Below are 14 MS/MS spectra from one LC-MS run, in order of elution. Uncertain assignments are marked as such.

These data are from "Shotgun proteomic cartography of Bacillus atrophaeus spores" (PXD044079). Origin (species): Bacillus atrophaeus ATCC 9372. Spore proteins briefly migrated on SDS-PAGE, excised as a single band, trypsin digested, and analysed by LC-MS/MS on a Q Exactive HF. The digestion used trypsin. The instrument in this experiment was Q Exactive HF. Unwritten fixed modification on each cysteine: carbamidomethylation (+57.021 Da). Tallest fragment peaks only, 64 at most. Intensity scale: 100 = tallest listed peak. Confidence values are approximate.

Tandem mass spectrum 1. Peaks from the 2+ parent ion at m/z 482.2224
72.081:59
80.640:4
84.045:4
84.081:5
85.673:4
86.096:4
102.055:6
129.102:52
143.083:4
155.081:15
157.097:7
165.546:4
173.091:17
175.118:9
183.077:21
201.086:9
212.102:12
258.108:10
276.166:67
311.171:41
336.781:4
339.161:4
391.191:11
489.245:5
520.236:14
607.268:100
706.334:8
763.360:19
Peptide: EAGVSEDTR
Assignment confidence: 99%
Molecular formula: C37H62N12O18
Monoisotopic mass: 962.4305 Da
Error: -0.3 ppm
Bonds covered: 7 of 8
Neutral mass: 962.430 Da
Order not fixed by the main ion series: E1-A2
Peak identities:
72.081:59 [V immonium]
80.640:4 [n/a]
84.045:4 [E-H2O immonium]
84.081:5 [n/a]
85.673:4 [n/a]
86.096:4 [n/a]
102.055:6 [a1]
129.102:52 [GV-CO internal]
143.083:4 [n/a]
155.081:15 [n/a]
157.097:7 [GV internal]
165.546:4 [n/a]
173.091:17 [a2]
175.118:9 [y1]
183.077:21 [b2-H2O]
201.086:9 [b2]
212.102:12 [n/a]
258.108:10 [b3]
276.166:67 [y2]
311.171:41 [n/a]
336.781:4 [n/a]
339.161:4 [b4-H2O]
391.191:11 [y3]
489.245:5 [n/a]
520.236:14 [y4]
607.268:100 [y5]
706.334:8 [y6]
763.360:19 [y7]

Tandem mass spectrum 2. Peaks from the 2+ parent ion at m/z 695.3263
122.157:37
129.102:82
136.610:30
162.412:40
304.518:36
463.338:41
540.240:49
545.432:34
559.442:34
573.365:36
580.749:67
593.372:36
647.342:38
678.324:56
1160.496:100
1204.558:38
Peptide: KTPNEADEMAQR
Assignment confidence: 60%
Lower-ranked matches: anything else, 40%
Neutral mass: 1388.638 Da
Peak identities:
122.157:37 [n/a]
129.102:82 [n/a]
136.610:30 [n/a]
162.412:40 [n/a]
304.518:36 [n/a]
463.338:41 [n/a]
540.240:49 [n/a]
545.432:34 [n/a]
559.442:34 [n/a]
573.365:36 [n/a]
580.749:67 [y10++]
593.372:36 [n/a]
647.342:38 [n/a]
678.324:56 [n/a]
1160.496:100 [y10]
1204.558:38 [n/a]

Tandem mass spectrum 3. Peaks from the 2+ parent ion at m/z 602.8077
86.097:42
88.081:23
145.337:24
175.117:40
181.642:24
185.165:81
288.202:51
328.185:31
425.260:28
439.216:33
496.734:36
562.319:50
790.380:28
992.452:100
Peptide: VLDAEDHHIR
Assignment confidence: 99%
Molecular formula: C51H81N17O17
Monoisotopic mass: 1203.5996 Da
Error: +1.0 ppm
Bonds covered: 6 of 9
Neutral mass: 1203.601 Da
Order not fixed by the main ion series: V1-L2, A4-D6
Peak identities:
86.097:42 [L/I immonium]
88.081:23 [n/a]
145.337:24 [n/a]
175.117:40 [y1]
181.642:24 [n/a]
185.165:81 [a2]
288.202:51 [y2]
328.185:31 [b3]
425.260:28 [y3]
439.216:33 [y7++]
496.734:36 [y8++]
562.319:50 [y4]
790.380:28 [n/a]
992.452:100 [y8]

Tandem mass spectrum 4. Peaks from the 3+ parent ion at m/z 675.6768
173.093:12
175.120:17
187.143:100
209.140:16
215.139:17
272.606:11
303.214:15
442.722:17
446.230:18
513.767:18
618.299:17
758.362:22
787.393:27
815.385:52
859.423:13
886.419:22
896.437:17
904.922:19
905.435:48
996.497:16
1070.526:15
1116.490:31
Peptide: ATVEKGSNPAALAGPNTPSDK
Assignment confidence: 90%
Molecular formula: C85H141N25O32
Monoisotopic mass: 2024.0174 Da
Error: -4.4 ppm
Bonds covered: 8 of 20
Neutral mass: 2024.009 Da
Order not fixed by the main ion series: A1-T2, V3-N8, P15-T17, P18-K21
Peak identities:
173.093:12 [b2]
175.120:17 [n/a]
187.143:100 [n/a]
209.140:16 [n/a]
215.139:17 [n/a]
272.606:11 [n/a]
303.214:15 [n/a]
442.722:17 [b9++]
446.230:18 [y4]
513.767:18 [b11++]
618.299:17 [n/a]
758.362:22 [y7]
787.393:27 [b8]
815.385:52 [y8]
859.423:13 [n/a]
886.419:22 [y9]
896.437:17 [n/a]
904.922:19 [n/a]
905.435:48 [n/a]
996.497:16 [n/a]
1070.526:15 [n/a]
1116.490:31 [n/a]

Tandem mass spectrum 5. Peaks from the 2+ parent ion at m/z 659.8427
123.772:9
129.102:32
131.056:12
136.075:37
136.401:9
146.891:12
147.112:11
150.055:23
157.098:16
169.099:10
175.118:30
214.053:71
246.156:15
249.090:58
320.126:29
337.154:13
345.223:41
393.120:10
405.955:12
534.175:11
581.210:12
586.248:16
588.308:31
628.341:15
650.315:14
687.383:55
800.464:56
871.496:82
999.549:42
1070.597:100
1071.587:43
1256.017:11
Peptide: TM[Oxidation]AQALVQDGIR
Assignment confidence: 99%
Molecular formula: C54H95N17O19S
Monoisotopic mass: 1317.6711 Da
Error: -0.2 ppm
Bonds covered: 8 of 11
Neutral mass: 1317.671 Da
Order not fixed by the main ion series: T1-M2, Q8-D9, G10-I11
Peak identities:
123.772:9 [n/a]
129.102:32 [n/a]
131.056:12 [n/a]
136.075:37 [n/a]
136.401:9 [n/a]
146.891:12 [n/a]
147.112:11 [n/a]
150.055:23 [n/a]
157.098:16 [n/a]
169.099:10 [n/a]
175.118:30 [y1]
214.053:71 [n/a]
246.156:15 [n/a]
249.090:58 [b2]
320.126:29 [b3]
337.154:13 [n/a]
345.223:41 [y3]
393.120:10 [n/a]
405.955:12 [n/a]
534.175:11 [n/a]
581.210:12 [n/a]
586.248:16 [n/a]
588.308:31 [y5]
628.341:15 [n/a]
650.315:14 [n/a]
687.383:55 [y6]
800.464:56 [y7]
871.496:82 [y8]
999.549:42 [y9]
1070.597:100 [y10]
1071.587:43 [n/a]
1256.017:11 [n/a]

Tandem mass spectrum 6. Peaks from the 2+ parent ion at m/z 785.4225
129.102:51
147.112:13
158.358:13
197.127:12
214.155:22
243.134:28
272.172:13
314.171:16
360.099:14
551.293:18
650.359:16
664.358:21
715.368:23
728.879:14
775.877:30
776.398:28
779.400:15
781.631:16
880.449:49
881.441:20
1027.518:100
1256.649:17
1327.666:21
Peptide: IEATKFTEVGYVGR
Assignment confidence: 90%
Molecular formula: C71H112N18O22
Monoisotopic mass: 1568.8199 Da
Error: +6.7 ppm
Bonds covered: 8 of 13
Neutral mass: 1568.830 Da
Order not fixed by the main ion series: T4-K5, G10-R14
Peak identities:
129.102:51 [n/a]
147.112:13 [n/a]
158.358:13 [n/a]
197.127:12 [n/a]
214.155:22 [n/a]
243.134:28 [b2]
272.172:13 [n/a]
314.171:16 [b3]
360.099:14 [n/a]
551.293:18 [y5]
650.359:16 [y6]
664.358:21 [y12++]
715.368:23 [n/a]
728.879:14 [y13++]
775.877:30 [n/a]
776.398:28 [parent-H2O++]
779.400:15 [y7]
781.631:16 [n/a]
880.449:49 [y8]
881.441:20 [n/a]
1027.518:100 [y9]
1256.649:17 [y11]
1327.666:21 [n/a]

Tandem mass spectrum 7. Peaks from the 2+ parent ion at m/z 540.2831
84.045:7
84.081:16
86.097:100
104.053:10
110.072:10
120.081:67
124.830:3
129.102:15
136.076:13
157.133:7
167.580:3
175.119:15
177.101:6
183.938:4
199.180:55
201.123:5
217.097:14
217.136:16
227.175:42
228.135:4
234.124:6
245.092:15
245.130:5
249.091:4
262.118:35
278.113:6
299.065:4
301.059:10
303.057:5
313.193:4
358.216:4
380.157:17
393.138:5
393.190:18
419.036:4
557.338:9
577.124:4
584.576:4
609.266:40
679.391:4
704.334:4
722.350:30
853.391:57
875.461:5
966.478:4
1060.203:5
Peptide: LLMITDSMR
Assignment confidence: 99%
Molecular formula: C45H82N12O14S2
Monoisotopic mass: 1078.5515 Da
Error: +0.1 ppm
Bonds covered: 6 of 8
Neutral mass: 1078.552 Da
Order not fixed by the main ion series: T5-D6, S7-M8
Peak identities:
84.045:7 [n/a]
84.081:16 [n/a]
86.097:100 [L/I immonium]
104.053:10 [M immonium]
110.072:10 [n/a]
120.081:67 [n/a]
124.830:3 [n/a]
129.102:15 [n/a]
136.076:13 [n/a]
157.133:7 [n/a]
167.580:3 [n/a]
175.119:15 [y1]
177.101:6 [n/a]
183.938:4 [n/a]
199.180:55 [a2]
201.123:5 [n/a]
217.097:14 [n/a]
217.136:16 [LM-CO internal]
227.175:42 [b2]
228.135:4 [n/a]
234.124:6 [n/a]
245.092:15 [n/a]
245.130:5 [LM internal]
249.091:4 [n/a]
262.118:35 [n/a]
278.113:6 [n/a]
299.065:4 [n/a]
301.059:10 [n/a]
303.057:5 [n/a]
313.193:4 [n/a]
358.216:4 [b3]
380.157:17 [n/a]
393.138:5 [n/a]
393.190:18 [y3]
419.036:4 [n/a]
557.338:9 [n/a]
577.124:4 [n/a]
584.576:4 [n/a]
609.266:40 [y5]
679.391:4 [n/a]
704.334:4 [y6-H2O]
722.350:30 [y6]
853.391:57 [y7]
875.461:5 [n/a]
966.478:4 [y8]
1060.203:5 [n/a]

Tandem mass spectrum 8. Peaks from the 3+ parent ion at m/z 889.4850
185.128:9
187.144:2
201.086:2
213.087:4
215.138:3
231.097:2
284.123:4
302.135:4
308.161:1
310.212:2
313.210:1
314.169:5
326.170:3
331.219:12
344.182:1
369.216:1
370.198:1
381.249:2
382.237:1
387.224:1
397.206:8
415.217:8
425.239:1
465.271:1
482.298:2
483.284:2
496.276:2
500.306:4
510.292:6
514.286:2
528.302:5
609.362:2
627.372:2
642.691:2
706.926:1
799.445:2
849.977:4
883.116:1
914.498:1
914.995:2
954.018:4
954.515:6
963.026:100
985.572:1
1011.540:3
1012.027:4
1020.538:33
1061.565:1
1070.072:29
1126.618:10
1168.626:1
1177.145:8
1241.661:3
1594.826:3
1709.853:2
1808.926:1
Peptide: LAETLVDPETGEILAEKGQILDRR
Assignment confidence: 90%
Molecular formula: C115H196N32O40
Monoisotopic mass: 2665.4287 Da
Error: +1.7 ppm
Bonds covered: 9 of 23
Neutral mass: 2665.433 Da
Order not fixed by the main ion series: L1-A2, T10-D22
Peak identities:
185.128:9 [b2]
187.144:2 [TL-CO internal]
201.086:2 [AE internal]
213.087:4 [DP internal]
215.138:3 [TL internal]
231.097:2 [ET internal]
284.123:4 [AET-H2O internal]
302.135:4 [AET internal]
308.161:1 [n/a]
310.212:2 [n/a]
313.210:1 [y2-H2O]
314.169:5 [b3]
326.170:3 [ETL-H2O internal]
331.219:12 [y2]
344.182:1 [ETL internal]
369.216:1 [n/a]
370.198:1 [n/a]
381.249:2 [n/a]
382.237:1 [n/a]
387.224:1 [a4]
397.206:8 [b4-H2O]
415.217:8 [b4]
425.239:1 [LVDP internal]
465.271:1 [n/a]
482.298:2 [n/a]
483.284:2 [n/a]
496.276:2 [n/a]
500.306:4 [a5]
510.292:6 [b5-H2O]
514.286:2 [n/a]
528.302:5 [b5]
609.362:2 [b6-H2O]
627.372:2 [b6]
642.691:2 [n/a]
706.926:1 [n/a]
799.445:2 [n/a]
849.977:4 [y15++]
883.116:1 [n/a]
914.498:1 [y16++]
914.995:2 [y16++ iso1]
954.018:4 [y17-H2O++]
954.515:6 [y17-NH3++]
963.026:100 [y17++]
985.572:1 [n/a]
1011.540:3 [y18-H2O++]
1012.027:4 [y18-NH3++]
1020.538:33 [y18++]
1061.565:1 [y19-NH3++]
1070.072:29 [y19++]
1126.618:10 [y20++]
1168.626:1 [n/a]
1177.145:8 [y21++]
1241.661:3 [y22++]
1594.826:3 [n/a]
1709.853:2 [n/a]
1808.926:1 [n/a]

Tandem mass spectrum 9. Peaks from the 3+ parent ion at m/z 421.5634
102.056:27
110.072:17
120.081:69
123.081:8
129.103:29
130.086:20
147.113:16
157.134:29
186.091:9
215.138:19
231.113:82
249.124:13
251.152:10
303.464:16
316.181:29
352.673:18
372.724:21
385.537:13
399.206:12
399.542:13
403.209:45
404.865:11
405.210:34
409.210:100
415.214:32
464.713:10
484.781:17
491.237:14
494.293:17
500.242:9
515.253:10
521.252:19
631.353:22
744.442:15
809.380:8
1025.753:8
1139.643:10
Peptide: EFELLHYLAK
Assignment confidence: 90%
Molecular formula: C61H91N13O16
Monoisotopic mass: 1261.6707 Da
Error: -1.8 ppm
Bonds covered: 4 of 9
Neutral mass: 1261.668 Da
Order not fixed by the main ion series: E1-L4, Y7-A9
Peak identities:
102.056:27 [a1]
110.072:17 [H immonium]
120.081:69 [F immonium]
123.081:8 [n/a]
129.103:29 [y1-H2O]
130.086:20 [y1-NH3]
147.113:16 [y1]
157.134:29 [n/a]
186.091:9 [n/a]
215.138:19 [n/a]
231.113:82 [n/a]
249.124:13 [a2]
251.152:10 [n/a]
303.464:16 [n/a]
316.181:29 [y5++]
352.673:18 [n/a]
372.724:21 [y6++]
385.537:13 [n/a]
399.206:12 [n/a]
399.542:13 [n/a]
403.209:45 [n/a]
404.865:11 [n/a]
405.210:34 [n/a]
409.210:100 [n/a]
415.214:32 [n/a]
464.713:10 [n/a]
484.781:17 [y8-H2O++]
491.237:14 [n/a]
494.293:17 [y4]
500.242:9 [n/a]
515.253:10 [n/a]
521.252:19 [n/a]
631.353:22 [y5]
744.442:15 [y6]
809.380:8 [n/a]
1025.753:8 [n/a]
1139.643:10 [n/a]

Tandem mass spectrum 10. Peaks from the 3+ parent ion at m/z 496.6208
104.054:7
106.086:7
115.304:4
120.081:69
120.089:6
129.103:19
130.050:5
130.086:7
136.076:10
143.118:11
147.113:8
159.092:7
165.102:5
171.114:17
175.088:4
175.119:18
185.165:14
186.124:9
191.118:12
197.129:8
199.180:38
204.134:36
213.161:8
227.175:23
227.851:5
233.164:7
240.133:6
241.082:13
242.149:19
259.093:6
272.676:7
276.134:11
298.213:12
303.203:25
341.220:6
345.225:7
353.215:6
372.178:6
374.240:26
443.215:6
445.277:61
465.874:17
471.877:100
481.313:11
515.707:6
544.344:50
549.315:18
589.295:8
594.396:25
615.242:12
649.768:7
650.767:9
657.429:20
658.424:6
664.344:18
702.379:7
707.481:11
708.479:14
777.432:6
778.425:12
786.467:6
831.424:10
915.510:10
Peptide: LIAFQEEIVAAVGK
Assignment confidence: 99%
Molecular formula: C69H114N16O20
Monoisotopic mass: 1486.8395 Da
Error: +0.7 ppm
Bonds covered: 11 of 13
Neutral mass: 1486.841 Da
Order not fixed by the main ion series: V9-A10
Peak identities:
104.054:7 [n/a]
106.086:7 [n/a]
115.304:4 [n/a]
120.081:69 [F immonium]
120.089:6 [n/a]
129.103:19 [y1-H2O]
130.050:5 [n/a]
130.086:7 [y1-NH3]
136.076:10 [n/a]
143.118:11 [VA-CO internal]
147.113:8 [y1]
159.092:7 [n/a]
165.102:5 [n/a]
171.114:17 [VA internal]
175.088:4 [n/a]
175.119:18 [n/a]
185.165:14 [IV-CO internal]
186.124:9 [y2-H2O]
191.118:12 [n/a]
197.129:8 [n/a]
199.180:38 [a2]
204.134:36 [y2]
213.161:8 [IV internal]
227.175:23 [b2]
227.851:5 [n/a]
233.164:7 [n/a]
240.133:6 [n/a]
241.082:13 [EE-H2O internal]
242.149:19 [VAA internal]
259.093:6 [EE internal]
272.676:7 [y6++]
276.134:11 [FQ internal]
298.213:12 [b3]
303.203:25 [y3]
341.220:6 [VAAV internal]
345.225:7 [n/a]
353.215:6 [n/a]
372.178:6 [EEI internal]
374.240:26 [y4]
443.215:6 [n/a]
445.277:61 [b4]
465.874:17 [n/a]
471.877:100 [n/a]
481.313:11 [n/a]
515.707:6 [n/a]
544.344:50 [y6]
549.315:18 [n/a]
589.295:8 [n/a]
594.396:25 [n/a]
615.242:12 [n/a]
649.768:7 [n/a]
650.767:9 [n/a]
657.429:20 [y7]
658.424:6 [n/a]
664.344:18 [n/a]
702.379:7 [b6]
707.481:11 [n/a]
708.479:14 [n/a]
777.432:6 [n/a]
778.425:12 [n/a]
786.467:6 [y8]
831.424:10 [b7]
915.510:10 [y9]
Probable second peptide in the scan: KPAALIILDGFGLR, 3+, precursor 495.30. Ions: 175.119: y1; 345.225: y3; 481.313: b5; 549.315: y5; 594.396: b6; 664.344: y6; 707.481: b7

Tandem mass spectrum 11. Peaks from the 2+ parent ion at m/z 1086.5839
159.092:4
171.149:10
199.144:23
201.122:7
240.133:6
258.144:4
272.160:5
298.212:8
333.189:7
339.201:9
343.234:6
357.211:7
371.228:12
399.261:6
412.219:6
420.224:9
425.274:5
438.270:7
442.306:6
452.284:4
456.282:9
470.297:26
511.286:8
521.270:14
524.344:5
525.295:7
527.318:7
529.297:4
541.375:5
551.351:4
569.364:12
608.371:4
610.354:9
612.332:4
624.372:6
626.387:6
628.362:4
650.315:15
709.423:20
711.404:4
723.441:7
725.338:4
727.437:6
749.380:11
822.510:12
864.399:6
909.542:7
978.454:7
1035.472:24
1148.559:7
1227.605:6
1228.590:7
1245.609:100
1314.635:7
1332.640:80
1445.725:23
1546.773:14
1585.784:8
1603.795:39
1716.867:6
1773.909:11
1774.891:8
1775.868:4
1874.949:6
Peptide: VVVTGLGTLSPLGNDVETSWK
Assignment confidence: 99%
Molecular formula: C97H158N24O32
Monoisotopic mass: 2171.1474 Da
Error: +2.7 ppm
Bonds covered: 18 of 20
Neutral mass: 2171.153 Da
Order not fixed by the main ion series: W20-K21
Peak identities:
159.092:4 [W immonium]
171.149:10 [a2]
199.144:23 [b2]
201.122:7 [VT internal]
240.133:6 [VTG-H2O internal]
258.144:4 [VTG internal]
272.160:5 [TGL internal]
298.212:8 [b3]
333.189:7 [y2]
339.201:9 [n/a]
343.234:6 [n/a]
357.211:7 [VVTG internal]
371.228:12 [VTGL internal]
399.261:6 [b4]
412.219:6 [n/a]
420.224:9 [y3]
425.274:5 [n/a]
438.270:7 [b5-H2O]
442.306:6 [n/a]
452.284:4 [n/a]
456.282:9 [b5]
470.297:26 [n/a]
511.286:8 [n/a]
521.270:14 [y4]
524.344:5 [n/a]
525.295:7 [n/a]
527.318:7 [n/a]
529.297:4 [n/a]
541.375:5 [n/a]
551.351:4 [b6-H2O]
569.364:12 [b6]
608.371:4 [b7-H2O]
610.354:9 [n/a]
612.332:4 [n/a]
624.372:6 [n/a]
626.387:6 [b7]
628.362:4 [n/a]
650.315:15 [y5]
709.423:20 [b8-H2O]
711.404:4 [n/a]
723.441:7 [n/a]
725.338:4 [n/a]
727.437:6 [b8]
749.380:11 [y6]
822.510:12 [b9-H2O]
864.399:6 [y7]
909.542:7 [b10-H2O]
978.454:7 [y8]
1035.472:24 [y9]
1148.559:7 [y10]
1227.605:6 [y11-H2O]
1228.590:7 [y11-NH3]
1245.609:100 [y11]
1314.635:7 [y12-H2O]
1332.640:80 [y12]
1445.725:23 [y13]
1546.773:14 [y14]
1585.784:8 [y15-H2O]
1603.795:39 [y15]
1716.867:6 [y16]
1773.909:11 [y17]
1774.891:8 [n/a]
1775.868:4 [n/a]
1874.949:6 [y18]

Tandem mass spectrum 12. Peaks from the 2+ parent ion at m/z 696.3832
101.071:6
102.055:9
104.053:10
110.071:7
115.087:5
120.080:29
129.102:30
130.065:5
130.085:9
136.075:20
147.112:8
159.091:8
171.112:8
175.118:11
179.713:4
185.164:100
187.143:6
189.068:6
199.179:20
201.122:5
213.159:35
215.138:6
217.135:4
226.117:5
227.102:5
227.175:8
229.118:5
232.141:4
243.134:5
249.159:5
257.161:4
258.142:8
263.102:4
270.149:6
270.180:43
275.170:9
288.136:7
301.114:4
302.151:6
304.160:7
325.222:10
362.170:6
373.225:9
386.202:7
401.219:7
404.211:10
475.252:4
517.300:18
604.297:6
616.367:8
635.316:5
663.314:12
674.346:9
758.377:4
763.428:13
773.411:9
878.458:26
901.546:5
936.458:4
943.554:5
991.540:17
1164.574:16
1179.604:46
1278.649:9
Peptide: IVGMIDFVLEQK
Assignment confidence: 99%
Molecular formula: C64H106N14O18S
Monoisotopic mass: 1390.7530 Da
Error: -0.8 ppm
Bonds covered: 10 of 11
Neutral mass: 1390.752 Da
Order not fixed by the main ion series: I1-V2
Peak identities:
101.071:6 [Q immonium]
102.055:9 [E immonium]
104.053:10 [M immonium]
110.071:7 [n/a]
115.087:5 [n/a]
120.080:29 [F immonium]
129.102:30 [y1-H2O]
130.065:5 [n/a]
130.085:9 [y1-NH3]
136.075:20 [n/a]
147.112:8 [y1]
159.091:8 [n/a]
171.112:8 [n/a]
175.118:11 [n/a]
179.713:4 [n/a]
185.164:100 [a2]
187.143:6 [n/a]
189.068:6 [GM internal]
199.179:20 [n/a]
201.122:5 [ID-CO internal]
213.159:35 [b2]
215.138:6 [LE-CO internal]
217.135:4 [n/a]
226.117:5 [n/a]
227.102:5 [n/a]
227.175:8 [n/a]
229.118:5 [ID internal]
232.141:4 [n/a]
243.134:5 [LE internal]
249.159:5 [n/a]
257.161:4 [y2-H2O]
258.142:8 [y2-NH3]
263.102:4 [DF internal]
270.149:6 [n/a]
270.180:43 [b3]
275.170:9 [y2]
288.136:7 [VGM internal]
301.114:4 [n/a]
302.151:6 [GMI internal]
304.160:7 [n/a]
325.222:10 [n/a]
362.170:6 [DFV internal]
373.225:9 [a4]
386.202:7 [y3-H2O]
401.219:7 [b4]
404.211:10 [y3]
475.252:4 [IDFV internal]
517.300:18 [y4]
604.297:6 [n/a]
616.367:8 [y5]
635.316:5 [n/a]
663.314:12 [n/a]
674.346:9 [n/a]
758.377:4 [n/a]
763.428:13 [y6]
773.411:9 [n/a]
878.458:26 [y7]
901.546:5 [n/a]
936.458:4 [n/a]
943.554:5 [n/a]
991.540:17 [y8]
1164.574:16 [n/a]
1179.604:46 [y10]
1278.649:9 [n/a]

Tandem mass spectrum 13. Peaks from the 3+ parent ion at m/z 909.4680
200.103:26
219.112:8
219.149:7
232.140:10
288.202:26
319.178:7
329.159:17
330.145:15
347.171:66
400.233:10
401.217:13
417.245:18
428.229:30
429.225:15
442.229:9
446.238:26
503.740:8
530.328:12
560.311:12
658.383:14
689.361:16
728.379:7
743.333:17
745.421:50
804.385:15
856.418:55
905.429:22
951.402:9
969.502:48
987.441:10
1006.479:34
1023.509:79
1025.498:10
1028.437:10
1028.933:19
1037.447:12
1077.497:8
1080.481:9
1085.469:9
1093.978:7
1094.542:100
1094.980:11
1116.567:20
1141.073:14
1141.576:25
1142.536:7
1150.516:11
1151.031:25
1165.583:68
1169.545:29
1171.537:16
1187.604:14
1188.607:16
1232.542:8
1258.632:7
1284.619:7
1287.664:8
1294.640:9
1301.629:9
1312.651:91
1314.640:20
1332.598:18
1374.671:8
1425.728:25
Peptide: QAFVPSEKDWLIFAADYSQIELR
Assignment confidence: 99%
Molecular formula: C127H188N30O37
Monoisotopic mass: 2725.3752 Da
Error: +2.6 ppm
Bonds covered: 13 of 22
Neutral mass: 2725.382 Da
Order not fixed by the main ion series: Q1-A2, P5-L11, D16-Y17, L22-R23
Peak identities:
200.103:26 [b2]
219.112:8 [AF internal]
219.149:7 [n/a]
232.140:10 [n/a]
288.202:26 [y2]
319.178:7 [a3]
329.159:17 [b3-H2O]
330.145:15 [b3-NH3]
347.171:66 [b3]
400.233:10 [n/a]
401.217:13 [n/a]
417.245:18 [y3]
428.229:30 [b4-H2O]
429.225:15 [n/a]
442.229:9 [PSEK internal]
446.238:26 [b4]
503.740:8 [y8-NH3++]
530.328:12 [y4]
560.311:12 [n/a]
658.383:14 [y5]
689.361:16 [n/a]
728.379:7 [n/a]
743.333:17 [PSEKDW internal]
745.421:50 [y6]
804.385:15 [n/a]
856.418:55 [n/a]
905.429:22 [n/a]
951.402:9 [n/a]
969.502:48 [n/a]
987.441:10 [n/a]
1006.479:34 [y8-NH3]
1023.509:79 [y8]
1025.498:10 [n/a]
1028.437:10 [n/a]
1028.933:19 [n/a]
1037.447:12 [n/a]
1077.497:8 [n/a]
1080.481:9 [n/a]
1085.469:9 [n/a]
1093.978:7 [n/a]
1094.542:100 [y9]
1094.980:11 [n/a]
1116.567:20 [n/a]
1141.073:14 [y19++]
1141.576:25 [y19++ iso1]
1142.536:7 [n/a]
1150.516:11 [n/a]
1151.031:25 [n/a]
1165.583:68 [y10]
1169.545:29 [n/a]
1171.537:16 [b10-NH3]
1187.604:14 [n/a]
1188.607:16 [n/a]
1232.542:8 [n/a]
1258.632:7 [n/a]
1284.619:7 [b11-NH3]
1287.664:8 [n/a]
1294.640:9 [y11-H2O]
1301.629:9 [n/a]
1312.651:91 [y11]
1314.640:20 [n/a]
1332.598:18 [n/a]
1374.671:8 [n/a]
1425.728:25 [y12]

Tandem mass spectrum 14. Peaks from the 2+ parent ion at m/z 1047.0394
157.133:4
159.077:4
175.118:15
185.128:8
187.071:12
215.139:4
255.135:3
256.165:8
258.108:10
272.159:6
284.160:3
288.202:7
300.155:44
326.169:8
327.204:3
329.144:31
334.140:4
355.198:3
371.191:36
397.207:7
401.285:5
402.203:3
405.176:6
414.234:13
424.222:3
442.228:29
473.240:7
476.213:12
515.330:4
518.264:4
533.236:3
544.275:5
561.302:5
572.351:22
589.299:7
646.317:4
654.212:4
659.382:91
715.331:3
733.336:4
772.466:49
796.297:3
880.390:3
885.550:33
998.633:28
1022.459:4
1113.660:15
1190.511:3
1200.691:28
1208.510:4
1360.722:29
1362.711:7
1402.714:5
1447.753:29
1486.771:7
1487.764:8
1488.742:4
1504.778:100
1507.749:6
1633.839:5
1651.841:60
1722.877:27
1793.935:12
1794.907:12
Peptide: DAIAAFGSCSDLLISGNLIR
Assignment confidence: 99%
Molecular formula: C90H149N25O30S
Monoisotopic mass: 2092.0623 Da
Error: +0.9 ppm
Bonds covered: 18 of 19
Neutral mass: 2092.064 Da
Order not fixed by the main ion series: D1-A2
Peak identities:
157.133:4 [AI-CO internal]
159.077:4 [a2]
175.118:15 [y1]
185.128:8 [AI internal]
187.071:12 [b2]
215.139:4 [n/a]
255.135:3 [n/a]
256.165:8 [AIA internal]
258.108:10 [n/a]
272.159:6 [a3]
284.160:3 [n/a]
288.202:7 [y2]
300.155:44 [b3]
326.169:8 [n/a]
327.204:3 [AIAA internal]
329.144:31 [n/a]
334.140:4 [n/a]
355.198:3 [n/a]
371.191:36 [b4]
397.207:7 [n/a]
401.285:5 [y3]
402.203:3 [n/a]
405.176:6 [n/a]
414.234:13 [a5]
424.222:3 [b5-H2O]
442.228:29 [b5]
473.240:7 [n/a]
476.213:12 [n/a]
515.330:4 [y4]
518.264:4 [n/a]
533.236:3 [n/a]
544.275:5 [n/a]
561.302:5 [a6]
572.351:22 [y5]
589.299:7 [b6]
646.317:4 [b7]
654.212:4 [n/a]
659.382:91 [y6]
715.331:3 [n/a]
733.336:4 [n/a]
772.466:49 [y7]
796.297:3 [n/a]
880.390:3 [n/a]
885.550:33 [y8]
998.633:28 [y9]
1022.459:4 [n/a]
1113.660:15 [y10]
1190.511:3 [b12-H2O]
1200.691:28 [y11]
1208.510:4 [n/a]
1360.722:29 [y12]
1362.711:7 [n/a]
1402.714:5 [n/a]
1447.753:29 [y13]
1486.771:7 [y14-H2O]
1487.764:8 [y14-H2O iso1]
1488.742:4 [n/a]
1504.778:100 [y14]
1507.749:6 [n/a]
1633.839:5 [y15-H2O]
1651.841:60 [y15]
1722.877:27 [y16]
1793.935:12 [n/a]
1794.907:12 [n/a]